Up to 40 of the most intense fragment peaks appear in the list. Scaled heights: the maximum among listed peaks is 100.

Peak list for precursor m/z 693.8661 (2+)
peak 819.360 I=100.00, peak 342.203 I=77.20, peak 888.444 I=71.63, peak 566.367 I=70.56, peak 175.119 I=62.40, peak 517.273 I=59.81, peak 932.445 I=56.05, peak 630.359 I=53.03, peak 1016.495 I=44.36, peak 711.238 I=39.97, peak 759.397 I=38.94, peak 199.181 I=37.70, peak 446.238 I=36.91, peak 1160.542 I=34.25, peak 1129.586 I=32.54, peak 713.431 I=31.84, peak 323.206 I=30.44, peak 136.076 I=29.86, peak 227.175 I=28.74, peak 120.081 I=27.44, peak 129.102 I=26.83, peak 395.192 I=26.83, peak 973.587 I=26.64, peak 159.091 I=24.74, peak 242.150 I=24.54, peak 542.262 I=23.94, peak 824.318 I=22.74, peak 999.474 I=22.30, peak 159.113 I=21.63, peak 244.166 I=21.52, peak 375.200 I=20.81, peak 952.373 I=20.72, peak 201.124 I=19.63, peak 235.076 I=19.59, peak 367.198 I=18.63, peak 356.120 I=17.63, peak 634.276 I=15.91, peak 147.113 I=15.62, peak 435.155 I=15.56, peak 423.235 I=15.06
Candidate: ILDLLGQSEENR
Assignment confidence: 99%
Formula: C58H99N17O22
Theoretical neutral mass: 1385.7151 Da
Error: +1.9 ppm
Backbone bonds with an ion: 6 of 11
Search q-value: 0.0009
Neutral mass: 1385.718 Da
Order not shown by the fragments: G6-Q7, S8-N11
Peak assignments:
175.119 y1
199.181 a2
227.175 b2
342.203 b3
634.276 y5
819.360 y7
932.445 y8
1160.542 y10

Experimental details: Enzymatic digestion was performed using trypsin. MS instrument: Q Exactive HF | fragmentation: HCD.